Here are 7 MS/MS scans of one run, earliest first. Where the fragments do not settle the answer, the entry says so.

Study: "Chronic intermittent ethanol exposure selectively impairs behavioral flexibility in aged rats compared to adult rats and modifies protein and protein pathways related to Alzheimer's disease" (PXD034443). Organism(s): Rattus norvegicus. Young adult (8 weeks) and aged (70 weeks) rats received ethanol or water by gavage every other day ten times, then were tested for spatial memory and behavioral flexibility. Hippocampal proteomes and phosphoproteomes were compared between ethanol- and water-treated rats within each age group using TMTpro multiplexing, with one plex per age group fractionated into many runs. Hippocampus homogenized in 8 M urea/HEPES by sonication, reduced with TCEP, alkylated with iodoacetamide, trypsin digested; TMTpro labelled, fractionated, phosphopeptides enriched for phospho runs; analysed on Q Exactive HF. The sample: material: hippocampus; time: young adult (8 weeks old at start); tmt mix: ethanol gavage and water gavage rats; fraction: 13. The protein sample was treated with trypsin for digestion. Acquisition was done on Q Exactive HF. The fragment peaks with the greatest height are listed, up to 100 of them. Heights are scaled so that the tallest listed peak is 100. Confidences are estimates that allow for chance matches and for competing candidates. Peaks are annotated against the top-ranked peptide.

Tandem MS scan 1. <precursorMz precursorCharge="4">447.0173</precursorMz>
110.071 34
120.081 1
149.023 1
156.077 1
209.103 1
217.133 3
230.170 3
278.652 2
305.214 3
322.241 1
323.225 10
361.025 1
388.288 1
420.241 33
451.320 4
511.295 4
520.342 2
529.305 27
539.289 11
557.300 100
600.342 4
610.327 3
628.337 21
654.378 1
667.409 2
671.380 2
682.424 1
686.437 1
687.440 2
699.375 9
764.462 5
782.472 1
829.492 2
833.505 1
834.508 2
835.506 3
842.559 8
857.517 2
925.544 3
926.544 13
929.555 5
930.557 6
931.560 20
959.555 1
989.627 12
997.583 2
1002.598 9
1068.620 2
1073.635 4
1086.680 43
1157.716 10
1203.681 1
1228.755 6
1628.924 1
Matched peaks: 110.071 immonium H, 209.103 internal HA, 305.214 tag ion, 420.241 b1, 451.320 y1, 529.305 a2, 539.289 b2-H2O, 557.300 b2, 600.342 a3, 610.327 b3-H2O, 628.337 b3, 1157.716 y4, 1228.755 y5
Potential peptides:
1. (tmtpro)-DHAK(tmtpro)E(-h2o)YK(tmtpro)	high, 85%

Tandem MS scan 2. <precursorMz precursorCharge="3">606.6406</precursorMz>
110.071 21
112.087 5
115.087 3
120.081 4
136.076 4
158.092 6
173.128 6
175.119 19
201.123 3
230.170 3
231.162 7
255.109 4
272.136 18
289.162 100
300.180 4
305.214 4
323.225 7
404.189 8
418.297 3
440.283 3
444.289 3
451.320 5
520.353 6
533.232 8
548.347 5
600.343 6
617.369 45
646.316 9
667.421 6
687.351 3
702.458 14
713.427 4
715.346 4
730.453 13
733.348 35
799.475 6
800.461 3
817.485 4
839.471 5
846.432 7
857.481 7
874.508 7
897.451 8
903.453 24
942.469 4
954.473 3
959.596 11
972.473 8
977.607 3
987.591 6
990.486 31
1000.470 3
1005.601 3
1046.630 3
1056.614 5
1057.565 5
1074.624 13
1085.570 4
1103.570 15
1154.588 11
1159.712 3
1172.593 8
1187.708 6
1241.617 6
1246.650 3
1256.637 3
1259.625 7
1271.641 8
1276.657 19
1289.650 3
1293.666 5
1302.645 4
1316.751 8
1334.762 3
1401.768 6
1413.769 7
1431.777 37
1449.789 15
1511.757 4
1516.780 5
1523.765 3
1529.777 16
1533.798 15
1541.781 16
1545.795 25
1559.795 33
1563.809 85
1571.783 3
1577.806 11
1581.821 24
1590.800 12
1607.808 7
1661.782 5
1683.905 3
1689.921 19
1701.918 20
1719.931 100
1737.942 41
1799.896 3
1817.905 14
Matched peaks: 112.087 immonium R-NH3, 158.092 y1-NH3, 173.128 internal IS-CO, 175.119 y1, 201.123 internal IS, 231.162 b1++, 272.136 y2-NH3, 289.162 y2, 305.214 tag ion, 404.189 y3, 520.353 a2, 533.232 y4, 548.347 b2, 617.369 b3-H3PO4, 646.316 y5, 687.351 a3, 715.346 b3, 730.453 b4-H3PO4, 733.348 y6, 817.485 b5-H3PO4, 846.432 y7, 874.508 b6-H3PO4, 897.451 b5-H2O, 903.453 y8, 954.473 b6-H2O, 987.591 b7-H3PO4, 990.486 y9, 1074.624 b8-H3PO4, 1085.570 b7, 1103.570 y10, 1154.588 b8-H2O, 1172.593 b8, 1187.708 b9-H3PO4, 1259.625 y12-H3PO4, 1316.751 b10-H3PO4, 1431.777 b11-H3PO4, 1817.905 parent
Potential peptides:
1. (tmtpro)-RSS(ph)ISGISLEDNR	very high, 98%

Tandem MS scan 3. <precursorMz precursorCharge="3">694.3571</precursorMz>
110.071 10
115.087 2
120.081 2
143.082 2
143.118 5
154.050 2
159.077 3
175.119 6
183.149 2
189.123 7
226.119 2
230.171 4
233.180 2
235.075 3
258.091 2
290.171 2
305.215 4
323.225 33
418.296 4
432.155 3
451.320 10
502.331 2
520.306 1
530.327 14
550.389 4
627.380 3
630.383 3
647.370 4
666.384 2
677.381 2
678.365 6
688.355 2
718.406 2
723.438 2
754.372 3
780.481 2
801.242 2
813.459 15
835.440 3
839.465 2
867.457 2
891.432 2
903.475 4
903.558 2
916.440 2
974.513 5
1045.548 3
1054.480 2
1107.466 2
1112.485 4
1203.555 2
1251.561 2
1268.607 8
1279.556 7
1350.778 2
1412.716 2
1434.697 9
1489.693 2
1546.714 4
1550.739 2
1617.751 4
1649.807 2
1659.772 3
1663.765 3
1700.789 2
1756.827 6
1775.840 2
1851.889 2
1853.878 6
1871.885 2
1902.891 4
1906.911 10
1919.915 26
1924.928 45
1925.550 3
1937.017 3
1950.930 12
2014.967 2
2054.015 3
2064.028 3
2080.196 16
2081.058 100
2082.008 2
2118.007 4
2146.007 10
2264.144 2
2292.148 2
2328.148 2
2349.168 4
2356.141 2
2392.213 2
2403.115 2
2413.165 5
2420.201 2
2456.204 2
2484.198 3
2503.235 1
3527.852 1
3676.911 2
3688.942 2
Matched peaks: 175.119 y1, 305.215 tag ion, 418.296 b1, 647.370 b3, 688.355 parent-H2O+++, 718.406 b4, 813.459 y8, 1268.607 b9, 1434.697 y14, 1550.739 b12, 1649.807 b13, 1663.765 y16, 2081.058 parent
Potential peptides:
1. (tmtpro)-INDAVANEDGPQVVTGR with a sodium ion in place of a proton (+21.982 Da) (unlocalised)	low, 40%

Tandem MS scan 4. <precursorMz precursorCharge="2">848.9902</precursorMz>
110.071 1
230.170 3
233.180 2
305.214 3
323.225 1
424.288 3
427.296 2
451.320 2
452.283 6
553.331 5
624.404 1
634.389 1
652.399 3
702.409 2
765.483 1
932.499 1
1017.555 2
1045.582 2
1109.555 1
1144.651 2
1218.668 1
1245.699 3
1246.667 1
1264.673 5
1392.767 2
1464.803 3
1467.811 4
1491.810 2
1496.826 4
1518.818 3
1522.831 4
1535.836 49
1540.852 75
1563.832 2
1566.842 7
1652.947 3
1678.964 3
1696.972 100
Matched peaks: 305.214 tag ion, 424.288 a1, 451.320 y1, 452.283 b1, 553.331 b2, 624.404 a3, 634.389 b3-H2O, 652.399 b3, 765.483 b4, 932.499 y6, 1017.555 b6, 1045.582 y7, 1144.651 y8, 1218.668 a9, 1245.699 y9, 1246.667 b9, 1696.972 parent
Potential peptides:
1. (tmtpro)-FTVLTESAAK(tmtpro) plus a sodium ion in place of a proton (+21.982 Da), site not determined	low, 40%

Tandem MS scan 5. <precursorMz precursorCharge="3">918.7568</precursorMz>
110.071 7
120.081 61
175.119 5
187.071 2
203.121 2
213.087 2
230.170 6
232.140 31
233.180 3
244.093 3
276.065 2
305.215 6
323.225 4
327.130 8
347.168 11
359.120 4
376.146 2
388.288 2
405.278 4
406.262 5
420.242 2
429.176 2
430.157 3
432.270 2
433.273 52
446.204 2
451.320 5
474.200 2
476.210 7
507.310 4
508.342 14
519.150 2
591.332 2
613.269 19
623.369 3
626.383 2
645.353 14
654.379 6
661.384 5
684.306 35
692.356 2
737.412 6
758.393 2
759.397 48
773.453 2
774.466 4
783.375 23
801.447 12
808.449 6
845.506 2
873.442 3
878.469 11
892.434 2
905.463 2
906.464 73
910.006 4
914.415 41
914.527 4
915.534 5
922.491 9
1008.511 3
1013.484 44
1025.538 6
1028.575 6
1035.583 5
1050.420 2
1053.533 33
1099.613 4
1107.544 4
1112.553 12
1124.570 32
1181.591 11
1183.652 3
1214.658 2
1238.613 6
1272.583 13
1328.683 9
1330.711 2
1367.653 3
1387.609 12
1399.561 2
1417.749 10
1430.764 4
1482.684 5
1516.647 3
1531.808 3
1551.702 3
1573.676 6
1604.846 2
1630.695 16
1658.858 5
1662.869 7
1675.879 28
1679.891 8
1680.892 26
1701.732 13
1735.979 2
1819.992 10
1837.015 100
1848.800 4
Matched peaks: 110.071 immonium H, 120.081 immonium F, 175.119 y1, 187.071 internal GE, 213.087 internal PD, 232.140 y2, 244.093 internal GGE, 276.065 internal DC(cam), 305.215 tag ion, 327.130 internal PDN, 347.168 y3, 359.120 internal GGED, 405.278 a1, 433.273 b1, 474.200 internal PDNF, 476.210 y4, 613.269 y5, 645.353 b3, 684.306 y6, 759.397 b4, 783.375 y7, 878.469 a5, 906.464 b5, 914.415 y8, 1013.484 y9, 1025.538 a6, 1053.533 b6, 1107.544 b7-NH3, 1112.553 y10, 1124.570 b7, 1181.591 b8, 1238.613 b9, 1272.583 y11, 1367.653 b10, 1387.609 y12, 1482.684 b11, 1516.647 y13, 1573.676 y14, 1630.695 y15, 1701.732 y16, 1848.800 y17
Potential peptides:
1. (tmtpro)-QPDNFFAGGEDC(cam)VVMVAHEN(deam)GR	very high, 99%

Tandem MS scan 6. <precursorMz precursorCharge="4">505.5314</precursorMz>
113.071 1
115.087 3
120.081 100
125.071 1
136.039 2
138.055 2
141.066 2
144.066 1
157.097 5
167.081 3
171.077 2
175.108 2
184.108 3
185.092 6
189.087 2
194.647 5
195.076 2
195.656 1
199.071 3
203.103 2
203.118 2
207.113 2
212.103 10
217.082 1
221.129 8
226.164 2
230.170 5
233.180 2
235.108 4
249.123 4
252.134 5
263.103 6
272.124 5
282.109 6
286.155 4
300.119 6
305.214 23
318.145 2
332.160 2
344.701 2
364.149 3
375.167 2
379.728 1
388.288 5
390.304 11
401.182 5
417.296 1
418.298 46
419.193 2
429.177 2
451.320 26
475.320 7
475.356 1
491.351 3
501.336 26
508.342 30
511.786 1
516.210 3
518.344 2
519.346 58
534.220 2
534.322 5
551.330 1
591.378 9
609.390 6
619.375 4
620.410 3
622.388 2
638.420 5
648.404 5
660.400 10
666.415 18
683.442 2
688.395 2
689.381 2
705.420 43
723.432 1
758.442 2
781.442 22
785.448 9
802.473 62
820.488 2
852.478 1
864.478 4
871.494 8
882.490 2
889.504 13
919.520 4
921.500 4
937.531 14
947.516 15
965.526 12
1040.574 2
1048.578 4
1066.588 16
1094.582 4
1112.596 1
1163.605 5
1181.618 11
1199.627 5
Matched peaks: 120.081 immonium F, 157.097 internal TT(-h2o)-CO, 167.081 internal TT(-h2o)-H2O, 184.108 internal PN-CO, 185.092 internal TT(-h2o), 189.087 internal DT-CO, 199.071 internal DT-H2O, 207.113 internal FS-CO, 212.103 internal PN, 217.082 internal DT, 221.129 internal TF-CO, 226.164 y1++, 235.108 internal FS, 249.123 internal TF, 263.103 internal FD, 282.109 internal DTT(-h2o)-H2O, 300.119 internal DTT(-h2o), 305.214 tag ion, 318.145 internal T(-h2o)FS, 332.160 internal TT(-h2o)F, 364.149 internal TFD, 390.304 a1, 418.298 b1, 419.193 internal TT(-h2o)FS, 451.320 y1, 491.351 a2, 501.336 b2-H2O, 508.342 y2, 519.346 b2, 591.378 y3-H2O, 609.390 y3, 638.420 a3, 648.404 b3-H2O, 666.415 b3, 705.420 y4-H2O, 723.432 y4, 781.442 b4, 802.473 y5-H2O, 820.488 y5, 864.478 b5-H2O, 882.490 b5, 889.504 y6-H2O, 937.531 a6, 947.516 b6-H2O, 965.526 b6, 1094.582 b7-H2O, 1112.596 b7, 1181.618 b8-H2O, 1199.627 b8
Potential peptides:
1. (tmtpro)-LTFDTT(-h2o)FSPNTGK(tmtpro)	low, 45%
2. (tmtpro)-LTFDTTFSPNT(-h2o)GK(tmtpro)	very low, 25%
3. (tmtpro)-LTFDTTFS(-h2o)PNTGK(tmtpro)	very low, 5%
Same sequence; the site is what is uncertain.

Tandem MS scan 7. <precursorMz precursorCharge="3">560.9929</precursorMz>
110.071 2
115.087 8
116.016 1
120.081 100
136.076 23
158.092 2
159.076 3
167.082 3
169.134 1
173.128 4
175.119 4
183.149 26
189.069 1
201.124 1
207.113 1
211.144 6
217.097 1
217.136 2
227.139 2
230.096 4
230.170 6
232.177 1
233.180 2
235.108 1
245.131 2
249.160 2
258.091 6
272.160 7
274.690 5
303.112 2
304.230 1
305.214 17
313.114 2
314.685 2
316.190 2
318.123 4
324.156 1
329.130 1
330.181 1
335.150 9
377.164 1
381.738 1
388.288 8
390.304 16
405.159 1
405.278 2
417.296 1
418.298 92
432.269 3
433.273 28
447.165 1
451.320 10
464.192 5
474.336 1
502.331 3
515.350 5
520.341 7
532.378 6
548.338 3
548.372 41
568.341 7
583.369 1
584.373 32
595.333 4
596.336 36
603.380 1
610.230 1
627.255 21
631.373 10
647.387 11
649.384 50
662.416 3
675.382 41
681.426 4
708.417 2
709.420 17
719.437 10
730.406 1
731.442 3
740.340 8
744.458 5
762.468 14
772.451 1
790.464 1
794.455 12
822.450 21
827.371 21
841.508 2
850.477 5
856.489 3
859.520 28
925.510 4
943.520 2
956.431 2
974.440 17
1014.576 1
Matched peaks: 120.081 immonium F, 183.149 internal PI-CO, 211.144 internal PI, 230.096 internal PC(cam)-CO, 245.131 internal FP, 258.091 internal PC(cam), 305.214 tag ion, 316.190 y3-H2O++, 381.738 y4++, 390.304 a1, 405.159 internal PC(cam)F, 418.298 b1, 451.320 y1, 502.331 y2-H2O, 515.350 b2, 520.341 y2, 631.373 y3-H2O, 647.387 a3, 649.384 y3, 675.382 b3, 744.458 y4-H2O, 762.468 y4, 794.455 a4, 822.450 b4, 841.508 y5-H2O, 859.520 y5, 1014.576 b6-H2O
Potential peptides:
1. (tmtpro)-IPC(cam)FPIES(-h2o)K(tmtpro)	high, 85%